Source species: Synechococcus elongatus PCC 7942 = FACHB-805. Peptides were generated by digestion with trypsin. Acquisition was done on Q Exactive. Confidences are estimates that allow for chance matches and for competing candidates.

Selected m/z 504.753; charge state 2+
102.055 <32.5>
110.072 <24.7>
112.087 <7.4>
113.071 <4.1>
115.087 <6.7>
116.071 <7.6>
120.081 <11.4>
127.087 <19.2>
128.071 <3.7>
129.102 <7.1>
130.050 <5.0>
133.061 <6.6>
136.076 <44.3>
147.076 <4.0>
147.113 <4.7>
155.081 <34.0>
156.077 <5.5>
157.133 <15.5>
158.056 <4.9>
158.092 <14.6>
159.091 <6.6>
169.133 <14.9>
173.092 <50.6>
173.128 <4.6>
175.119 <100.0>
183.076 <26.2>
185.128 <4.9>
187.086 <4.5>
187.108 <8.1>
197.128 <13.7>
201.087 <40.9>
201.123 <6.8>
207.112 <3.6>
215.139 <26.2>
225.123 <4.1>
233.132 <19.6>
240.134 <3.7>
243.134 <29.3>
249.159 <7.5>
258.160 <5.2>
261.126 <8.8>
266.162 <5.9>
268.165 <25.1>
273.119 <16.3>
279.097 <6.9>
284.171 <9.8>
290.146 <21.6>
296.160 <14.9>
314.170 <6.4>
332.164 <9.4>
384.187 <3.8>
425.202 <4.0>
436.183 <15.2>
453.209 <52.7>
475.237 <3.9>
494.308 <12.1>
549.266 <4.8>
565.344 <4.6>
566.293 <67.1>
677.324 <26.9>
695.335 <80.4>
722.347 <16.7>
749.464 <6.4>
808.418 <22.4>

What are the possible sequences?
EAIELYDR
Confidence: very strong

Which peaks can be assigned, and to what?
mz,ion
175.119,y1+
290.146,y2+
453.209,y3+
566.293,y4+
695.335,y5+
808.418,y6+
201.087,b2+
314.170,b3+
158.092,y1-NH3+
273.119,y2-NH3+
436.183,y3-NH3+
549.266,y4-NH3+
677.324,y5-H2O+
183.076,b2-H2O+
296.160,b3-H2O+
425.202,b4-H2O+
102.055,a1+
173.092,a2+
157.133,AI-CO internal
185.128,AI internal
215.139,IE-CO internal
225.123,IE-H2O internal
243.134,IE internal
279.097,YD internal
112.087,immonium R-NH3
136.076,immonium Y

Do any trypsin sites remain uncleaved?
None present.

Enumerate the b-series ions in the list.
b2 and b3.

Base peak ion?
That peak, m/z 175.119, is y1+: the last residue (R), charge 1+.

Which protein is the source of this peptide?
Aminopeptidase N (Synpcc7942_1136, Q31P53), residues 387 to 394; number of other genes with the same peptide: 1.